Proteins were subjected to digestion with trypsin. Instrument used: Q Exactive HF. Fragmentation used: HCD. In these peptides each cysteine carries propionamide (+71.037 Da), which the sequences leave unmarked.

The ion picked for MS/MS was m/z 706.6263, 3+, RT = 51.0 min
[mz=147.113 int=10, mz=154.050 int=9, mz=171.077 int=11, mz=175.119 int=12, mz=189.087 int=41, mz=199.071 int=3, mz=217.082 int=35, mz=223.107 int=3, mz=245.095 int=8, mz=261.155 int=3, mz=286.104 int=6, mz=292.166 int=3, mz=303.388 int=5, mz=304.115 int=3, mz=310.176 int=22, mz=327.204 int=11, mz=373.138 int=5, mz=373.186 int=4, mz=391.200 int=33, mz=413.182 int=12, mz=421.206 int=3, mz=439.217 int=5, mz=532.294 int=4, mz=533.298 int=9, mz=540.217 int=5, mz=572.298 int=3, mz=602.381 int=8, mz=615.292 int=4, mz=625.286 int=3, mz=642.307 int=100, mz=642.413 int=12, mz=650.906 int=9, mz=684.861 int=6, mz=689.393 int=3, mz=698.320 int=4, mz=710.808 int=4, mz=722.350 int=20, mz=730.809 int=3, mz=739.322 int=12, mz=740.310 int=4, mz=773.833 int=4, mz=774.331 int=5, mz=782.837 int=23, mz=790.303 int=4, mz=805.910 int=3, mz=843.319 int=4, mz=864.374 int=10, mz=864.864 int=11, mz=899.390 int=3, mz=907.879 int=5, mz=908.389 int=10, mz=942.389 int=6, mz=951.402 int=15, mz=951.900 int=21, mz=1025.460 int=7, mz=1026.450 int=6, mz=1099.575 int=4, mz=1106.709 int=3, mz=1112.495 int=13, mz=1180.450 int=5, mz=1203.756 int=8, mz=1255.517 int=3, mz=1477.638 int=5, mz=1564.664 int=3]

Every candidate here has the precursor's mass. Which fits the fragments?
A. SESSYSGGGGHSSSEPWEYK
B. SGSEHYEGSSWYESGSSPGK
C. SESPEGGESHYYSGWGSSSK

The answer is A. The b and y ions that match come to 18 for A, 2 for B and 5 for C.

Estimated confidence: 0.99
Peak identities: y1 at 147.113 | y2 at 310.176 | y3 at 439.217 | y5 at 722.350 | y8 at 1025.460 | y9 at 1112.495 | y10(2+) at 625.286 | y13(2+) at 710.808 | y14 at 1477.638 | y14(2+) at 739.322 | y15 at 1564.664 | y15(2+) at 782.837 | y16(2+) at 864.374 | y17(2+) at 907.879 | y18(2+) at 951.402 | b2 at 217.082 | b3 at 304.115 | b13 at 1180.450 | y2-18 at 292.166 | y3-18 at 421.206 | y14-17(2+) at 730.809 | y15-18(2+) at 773.833 | y15-17(2+) at 774.331 | y18-18(2+) at 942.389 | b2-18 at 199.071 | b3-18 at 286.104 | b4-18 at 373.138 | a2 at 189.087 | int EPW at 413.182 | y18(2+) 13C at 951.900